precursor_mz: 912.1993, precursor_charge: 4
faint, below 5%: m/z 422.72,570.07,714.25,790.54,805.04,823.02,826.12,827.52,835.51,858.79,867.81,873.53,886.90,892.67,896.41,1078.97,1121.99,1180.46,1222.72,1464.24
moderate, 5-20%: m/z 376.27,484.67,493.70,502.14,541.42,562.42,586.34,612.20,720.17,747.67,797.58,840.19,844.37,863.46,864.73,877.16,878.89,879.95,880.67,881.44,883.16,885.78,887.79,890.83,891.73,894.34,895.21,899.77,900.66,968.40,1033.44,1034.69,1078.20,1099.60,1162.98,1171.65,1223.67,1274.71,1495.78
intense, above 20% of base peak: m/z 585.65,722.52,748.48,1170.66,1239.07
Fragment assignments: 493.70 b9++, 502.14 b4, 714.25 b6, 720.17 y6, 722.52 y13++, 863.46 y16++, 879.95 b18-H2O++, 883.16 y7, 887.79 y27+++, 968.40 b9-H2O, 1099.60 b10, 1170.66 b11, 1171.65 b11 iso1, 1239.07 y25++
Putative IDs:
1. [TMT6plex]-GGGTPDANSLAPPGK[Acetyl]AGGGSGPQPPPGLVYPC[Carbamidomethyl]GAC[Carbamidomethyl]R, probability 0.90
Explained intensity: 42%
Protein match: Pygopus homolog 2 (PYGO2, Q9BRQ0)
Protein's organism: Homo sapiens
Measured neutral mass: 3644.768 Da

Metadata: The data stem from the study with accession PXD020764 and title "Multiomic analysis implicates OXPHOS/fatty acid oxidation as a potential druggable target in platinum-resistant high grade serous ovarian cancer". Sample organism: Homo sapiens. Sample conditions: material: cells; health: high grade serous ovarian cancer; extract: acetyl-lysine peptide enrichment (acetylome); multiplexed conditions: cell line pairs (platinum-sensitive and resistant), carboplatin 8 h, 24 h or vehicle, plus bridge channel. The digestion used trypsin. The spectra come from Orbitrap Fusion, and fragmentation was by CID. The fragment scans are low resolution (about ±0.5 m/z).